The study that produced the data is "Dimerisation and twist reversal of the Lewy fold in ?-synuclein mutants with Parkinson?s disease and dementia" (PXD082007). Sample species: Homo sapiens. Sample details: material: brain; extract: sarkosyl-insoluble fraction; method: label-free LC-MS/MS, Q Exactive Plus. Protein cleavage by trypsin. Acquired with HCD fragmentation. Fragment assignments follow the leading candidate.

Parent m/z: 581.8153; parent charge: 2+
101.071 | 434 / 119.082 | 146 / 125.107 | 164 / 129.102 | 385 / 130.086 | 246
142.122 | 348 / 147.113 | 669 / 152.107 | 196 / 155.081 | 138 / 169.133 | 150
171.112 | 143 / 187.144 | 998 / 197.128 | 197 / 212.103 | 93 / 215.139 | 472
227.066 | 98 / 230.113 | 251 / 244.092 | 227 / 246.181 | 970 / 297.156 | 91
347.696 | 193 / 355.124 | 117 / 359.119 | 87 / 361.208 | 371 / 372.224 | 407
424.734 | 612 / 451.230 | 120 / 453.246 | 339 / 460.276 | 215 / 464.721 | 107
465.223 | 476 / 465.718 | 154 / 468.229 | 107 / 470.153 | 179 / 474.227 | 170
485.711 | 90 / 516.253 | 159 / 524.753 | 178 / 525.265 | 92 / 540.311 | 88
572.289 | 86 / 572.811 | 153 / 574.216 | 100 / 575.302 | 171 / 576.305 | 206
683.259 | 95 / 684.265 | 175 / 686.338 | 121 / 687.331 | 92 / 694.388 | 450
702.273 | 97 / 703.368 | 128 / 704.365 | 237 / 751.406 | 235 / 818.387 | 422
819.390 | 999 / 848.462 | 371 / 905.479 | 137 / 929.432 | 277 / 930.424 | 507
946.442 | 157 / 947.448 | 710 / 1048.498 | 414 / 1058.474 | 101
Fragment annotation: [(147.113, "y1 +K"), (372.224, "y4 +PGA"), (540.311, "y6 +PA"), (694.388, "y8 +PG"), (347.696, "y8 2+"), (751.406, "y9 +G"), (848.462, "y10 +P"), (424.734, "y10 2+"), (905.479, "y11 +G"), (453.246, "y11 2+"), (525.265, "y13 2+ +GS"), (171.112, "b2 +LG"), (129.102, "y1-H2O"), (130.086, "y1-NH3"), (297.156, "b4-H2O"), (451.230, "b6-H2O"), (572.811, "prec-H2O 2+"), (212.103, "internal GPG")]
Rank 1: LGSGPGPGPAPGAK
Estimated confidence: 0.99
Runners-up: none
Chemical formula: C51H83N15O16; Calculated mass: 1161.6142 Da; Share of listed intensity explained: 28%; Backbone bonds with an ion: 9 of 13; Observed mass: 1161.616 Da; Cleavage: one end was not made by the enzyme; Order not fixed by the main ion series: P7-G8, P9-A10, P11-A13